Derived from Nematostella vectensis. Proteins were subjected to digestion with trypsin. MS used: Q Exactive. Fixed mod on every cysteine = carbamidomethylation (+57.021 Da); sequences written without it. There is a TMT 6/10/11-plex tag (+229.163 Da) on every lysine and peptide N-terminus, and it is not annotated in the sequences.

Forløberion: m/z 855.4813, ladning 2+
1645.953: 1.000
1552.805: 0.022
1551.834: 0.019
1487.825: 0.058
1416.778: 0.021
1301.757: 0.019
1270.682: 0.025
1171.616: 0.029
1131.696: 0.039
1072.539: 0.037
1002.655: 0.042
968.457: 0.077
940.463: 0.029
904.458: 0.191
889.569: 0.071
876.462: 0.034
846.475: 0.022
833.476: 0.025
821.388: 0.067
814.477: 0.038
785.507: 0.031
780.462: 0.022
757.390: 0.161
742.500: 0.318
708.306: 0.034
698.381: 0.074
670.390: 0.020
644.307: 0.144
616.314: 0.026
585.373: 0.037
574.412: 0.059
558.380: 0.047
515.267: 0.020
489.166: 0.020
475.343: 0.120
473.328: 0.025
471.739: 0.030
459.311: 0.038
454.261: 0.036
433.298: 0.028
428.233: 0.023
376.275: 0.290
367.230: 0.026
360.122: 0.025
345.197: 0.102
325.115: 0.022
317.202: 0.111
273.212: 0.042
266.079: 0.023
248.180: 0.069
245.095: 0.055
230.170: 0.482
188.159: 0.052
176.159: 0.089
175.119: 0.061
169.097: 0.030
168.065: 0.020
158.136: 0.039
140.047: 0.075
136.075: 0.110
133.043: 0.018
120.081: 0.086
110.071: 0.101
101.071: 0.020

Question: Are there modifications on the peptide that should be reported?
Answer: Yes, the peptide carries oxidation on M2.

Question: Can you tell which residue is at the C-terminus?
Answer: Lysine (K).

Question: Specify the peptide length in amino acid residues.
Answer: Residues: 11.

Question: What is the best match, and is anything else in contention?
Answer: {"DM[+15.9949]SELFPAVVK": 0.99}

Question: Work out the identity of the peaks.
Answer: {"immonium F": 120.081, "cleaved tag": 230.170, "a1": 317.202, "b1": 345.197, "y1": 376.275, "b2-CH4SO": 428.233, "y2": 475.343, "b3-CH4SO": 515.267, "y3": 574.412, "b4-CH4SO": 644.307, "b4": 708.306, "y5": 742.500, "b5-CH4SO": 757.390, "b5": 821.388, "precursor-H2O^2": 846.475, "y6": 889.569, "b6-CH4SO": 904.458, "a6": 940.463, "b6": 968.457, "y7": 1002.655, "y8": 1131.696, "b9-CH4SO": 1171.616, "b10-CH4SO": 1270.682, "y10-CH4SO": 1301.757}

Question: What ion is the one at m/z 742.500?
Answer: That peak, m/z 742.500, is y5: the last 5 residues (PAVVK), charge 1+.

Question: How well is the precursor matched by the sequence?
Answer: +0.3 ppm, based on a calculated m/z of 855.4810.

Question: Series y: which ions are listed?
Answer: y1, y2, y3, y5, y6, y7 and y8.

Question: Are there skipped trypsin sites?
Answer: No, none.